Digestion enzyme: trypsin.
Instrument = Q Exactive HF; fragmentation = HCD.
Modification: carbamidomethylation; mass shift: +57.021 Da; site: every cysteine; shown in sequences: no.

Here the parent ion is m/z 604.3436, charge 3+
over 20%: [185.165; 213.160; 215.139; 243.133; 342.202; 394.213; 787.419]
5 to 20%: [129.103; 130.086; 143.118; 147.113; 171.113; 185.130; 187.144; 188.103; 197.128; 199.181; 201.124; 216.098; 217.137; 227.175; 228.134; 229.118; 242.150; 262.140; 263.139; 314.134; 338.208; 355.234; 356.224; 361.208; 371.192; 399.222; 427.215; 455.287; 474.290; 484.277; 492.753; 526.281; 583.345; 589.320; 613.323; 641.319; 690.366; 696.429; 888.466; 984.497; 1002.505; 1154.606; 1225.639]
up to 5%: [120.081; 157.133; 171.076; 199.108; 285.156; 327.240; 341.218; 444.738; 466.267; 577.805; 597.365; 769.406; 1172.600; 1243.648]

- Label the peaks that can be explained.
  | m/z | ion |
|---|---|
| 185.17 | a2 |
| 787.42 | y7 |
| 213.16 | b2 |
| 342.20 | b3 |
| 215.14 | internal-EI-CO |
| 243.13 | internal-EI |
| 394.21 | y7++ |
| 262.14 | y2 |
| 314.13 | internal-PTD |
| 242.15 | internal-IAG |
| 984.50 | y9-H2O |
| 455.29 | b4 |
| 361.21 | y3 |
| 427.22 | internal-PTDI |
| 147.11 | y1 |
| 690.37 | y6 |
| 227.18 | internal-II |
| 696.43 | b7 |
| 474.29 | y4 |
| 229.12 | internal-VE |
| 492.75 | y9-H2O++ |
| 171.11 | internal-GL |
| 199.18 | internal-II-CO |
| 143.12 | internal-GL-CO |
| 888.47 | y8 |
| 1002.51 | y9 |
| 228.13 | internal-LN |
| 589.32 | y5 |
| 129.10 | y1-H2O |
| 1225.64 | y12-H2O |
| 1154.61 | y11-H2O |
| 185.13 | internal-IA |
| 216.10 | internal-NT |
| 188.10 | internal-NT-CO |
| 613.32 | y12-H2O++ |
| 355.23 | internal-IIAG |
| 201.12 | internal-VE-CO |
| 130.09 | y1-NH3 |
| 157.13 | internal-IA-CO |
| 285.16 | internal-GLN |
| 199.11 | internal-TP |
| 1243.65 | y12 |
| 444.74 | y8++ |
| 769.41 | y7-H2O |
| 577.81 | y11-H2O++ |

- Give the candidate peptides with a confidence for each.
  LVEIIAGLNTPTDIVDK
Confidence in the match: secure